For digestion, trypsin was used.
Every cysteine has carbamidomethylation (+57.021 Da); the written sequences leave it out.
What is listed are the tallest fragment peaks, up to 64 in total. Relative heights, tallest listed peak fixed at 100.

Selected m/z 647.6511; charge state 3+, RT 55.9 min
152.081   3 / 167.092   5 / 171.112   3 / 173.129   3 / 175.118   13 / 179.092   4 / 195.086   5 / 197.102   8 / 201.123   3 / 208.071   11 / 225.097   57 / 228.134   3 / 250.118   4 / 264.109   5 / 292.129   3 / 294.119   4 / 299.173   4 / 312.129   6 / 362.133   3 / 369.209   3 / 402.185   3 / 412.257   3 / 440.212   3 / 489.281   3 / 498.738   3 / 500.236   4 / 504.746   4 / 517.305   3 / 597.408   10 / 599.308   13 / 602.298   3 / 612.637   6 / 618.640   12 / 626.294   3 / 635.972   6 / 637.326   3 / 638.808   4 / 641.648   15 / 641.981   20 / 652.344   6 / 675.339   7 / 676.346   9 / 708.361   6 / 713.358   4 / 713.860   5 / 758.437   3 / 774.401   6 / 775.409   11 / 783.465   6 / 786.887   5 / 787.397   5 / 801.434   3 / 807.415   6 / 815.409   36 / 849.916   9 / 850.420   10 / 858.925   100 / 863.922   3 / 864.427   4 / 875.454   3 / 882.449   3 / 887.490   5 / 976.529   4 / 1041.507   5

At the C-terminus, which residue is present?
R, that is, arginine.

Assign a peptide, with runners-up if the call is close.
{"SHSGFLDRQNFYNSLR": "99%"}

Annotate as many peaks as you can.
  175.118 y1 +R
  489.281 y4 +NSL
  652.344 y5 +Y
  1041.507 y8 +QNF
  599.308 y9(2+) +R
  713.358 y11(2+) +LD
  786.887 y12(2+) +F
  815.409 y13(2+) +G
  858.925 y14(2+) +S
  618.640 y15(3+) +H
  225.097 b2 +SH
  312.129 b3 +S
  849.916 y14-H2O(2+)
  850.420 y14-NH3(2+)
  294.119 b3-H2O
  197.102 a2
  641.648 precursor-H2O(3+)
  641.981 precursor-NH3(3+)
  173.129 int(SL-CO)
  201.123 int(SL)
  292.129 int(SGF)
  713.860 y11(2+) isotope